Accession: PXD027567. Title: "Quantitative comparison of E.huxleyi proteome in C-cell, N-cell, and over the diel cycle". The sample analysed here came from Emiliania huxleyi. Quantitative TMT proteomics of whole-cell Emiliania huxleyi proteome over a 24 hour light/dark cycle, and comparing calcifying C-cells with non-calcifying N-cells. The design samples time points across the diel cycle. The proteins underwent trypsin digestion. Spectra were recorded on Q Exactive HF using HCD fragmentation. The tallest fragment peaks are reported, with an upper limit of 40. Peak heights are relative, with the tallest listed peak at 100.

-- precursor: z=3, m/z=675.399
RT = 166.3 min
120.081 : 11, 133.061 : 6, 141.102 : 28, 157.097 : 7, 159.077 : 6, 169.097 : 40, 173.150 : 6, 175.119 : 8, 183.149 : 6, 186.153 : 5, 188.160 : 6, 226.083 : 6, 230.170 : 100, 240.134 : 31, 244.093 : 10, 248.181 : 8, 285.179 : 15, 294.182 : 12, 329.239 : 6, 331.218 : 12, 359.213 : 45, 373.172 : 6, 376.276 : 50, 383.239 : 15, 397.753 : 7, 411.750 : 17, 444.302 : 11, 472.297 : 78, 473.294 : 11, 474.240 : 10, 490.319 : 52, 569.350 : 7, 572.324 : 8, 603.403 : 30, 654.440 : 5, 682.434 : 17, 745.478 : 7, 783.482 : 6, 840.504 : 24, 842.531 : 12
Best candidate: (tmt)-EIPLTGVDQPAALNK(tmt)
Confidence in the match: high, 99%
Molecular formula: C85[13C]8H156N20[15N]2O27 | Theoretical neutral mass: 2023.1719 Da | Share of listed intensity explained: 80% | Bonds covered: 11 of 14 | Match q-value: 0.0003 | Species: Emiliania huxleyi | Stretches of unproven order: V7-Q9
Marked peaks: 376.276 is y1 | 490.319 is y2 | 603.403 is y3 | 745.478 is y5 | 842.531 is y6 | 359.213 is b1 | 472.297 is b2 | 569.350 is b3 | 682.434 is b4 | 783.482 is b5 | 840.504 is b6 | 473.294 is y2-NH3 | 331.218 is a1 | 444.302 is a2 | 654.440 is a4 | 141.102 is int. PA-CO | 157.097 is int. GV | 159.077 is int. TG | 169.097 is int. PA | 240.134 is int. PAA | 244.093 is int. DQ | 373.172 is int. TGVD | 230.170 is intact tag